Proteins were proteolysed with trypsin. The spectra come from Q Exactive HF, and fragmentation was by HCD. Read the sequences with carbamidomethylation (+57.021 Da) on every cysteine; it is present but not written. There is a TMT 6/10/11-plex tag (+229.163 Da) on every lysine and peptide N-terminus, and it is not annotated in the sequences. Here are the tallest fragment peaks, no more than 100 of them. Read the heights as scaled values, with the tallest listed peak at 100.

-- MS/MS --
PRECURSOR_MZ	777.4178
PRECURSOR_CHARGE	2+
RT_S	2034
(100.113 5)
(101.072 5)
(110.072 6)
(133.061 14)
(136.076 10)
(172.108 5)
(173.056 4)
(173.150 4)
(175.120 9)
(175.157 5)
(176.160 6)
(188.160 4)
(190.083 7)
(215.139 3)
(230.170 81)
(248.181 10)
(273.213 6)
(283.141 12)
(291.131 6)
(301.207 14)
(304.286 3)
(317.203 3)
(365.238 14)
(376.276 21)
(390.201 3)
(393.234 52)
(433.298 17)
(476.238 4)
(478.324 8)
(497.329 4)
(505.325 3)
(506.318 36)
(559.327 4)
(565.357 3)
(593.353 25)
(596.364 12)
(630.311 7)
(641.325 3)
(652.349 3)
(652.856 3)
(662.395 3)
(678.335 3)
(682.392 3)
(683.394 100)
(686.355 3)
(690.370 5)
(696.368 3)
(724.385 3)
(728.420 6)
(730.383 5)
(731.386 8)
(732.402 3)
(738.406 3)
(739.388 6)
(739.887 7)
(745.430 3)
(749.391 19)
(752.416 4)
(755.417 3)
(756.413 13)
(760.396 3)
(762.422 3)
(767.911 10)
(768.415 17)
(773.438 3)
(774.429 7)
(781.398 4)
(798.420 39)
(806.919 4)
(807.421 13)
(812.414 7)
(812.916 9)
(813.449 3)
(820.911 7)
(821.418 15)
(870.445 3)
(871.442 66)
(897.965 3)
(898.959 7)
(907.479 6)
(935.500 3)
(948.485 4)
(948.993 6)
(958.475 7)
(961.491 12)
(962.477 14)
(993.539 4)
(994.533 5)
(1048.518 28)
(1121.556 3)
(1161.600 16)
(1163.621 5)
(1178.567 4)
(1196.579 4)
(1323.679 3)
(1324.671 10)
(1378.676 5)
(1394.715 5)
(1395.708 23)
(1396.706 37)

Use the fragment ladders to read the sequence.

Precursor: m/z 777.4178; charge: 2+; neutral mass: 1552.821 Da.

Reading from the C-terminal end, the y series starts at water plus a proton (19.018):
y1 376.276: +357.258 = K(+229.16)
y2 433.298: +57.022 = G
y3 596.364: +163.066 = Y
y4 683.394: +87.030 = S
y5 798.420: +115.026 = a mass that would fit D
y6 961.491: +163.071 = Y
y7 1048.518: +87.027 = S
y8 1161.600: +113.082 = L/I
Delta (MH+ - last y): 392.23 = Y with the terminal +229.16

b ladder from the N-terminus, baseline proton = 1.007:
b1 393.234: +392.227 = Y with the terminal +229.16
b2 506.318: +113.084 = L/I
b3 593.353: +87.035 = S
b4 756.413: +163.060 = Y
b5 871.442: +115.029 = a mass that would fit D
b6 958.475: +87.033 = S
b8 1178.567: +220.092 = a gap (could be G + Y, in either order)
Last b ion to whole peptide (MH+, less water): 357.25 = K(+229.16)

What the steps support is YLSY[115.029 Da]SYGK; they leave the rest open. L stands for leucine or isoleucine, which have the same mass.

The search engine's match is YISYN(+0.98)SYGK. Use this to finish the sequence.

Gap 115.029 -> N(+0.98) (115.027)
Total: 1552.818 Da calculated, 1552.821 Da from the precursor.

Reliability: firm
Fragment matches:
136.076	imm Y
230.170	tag ion
365.238	a1
376.276	y1
393.234	b1
433.298	y2
478.324	a2
506.318	b2
565.357	a3
593.353	b3
596.364	y3
683.394	y4
728.420	a4
738.406	b4-H2O
756.413	b4
768.415	precursor-H2O²⁺
781.398	y5-NH3
798.420	y5
871.442	b5
958.475	b6
961.491	y6
1048.518	y7
1161.600	y8
1178.567	b8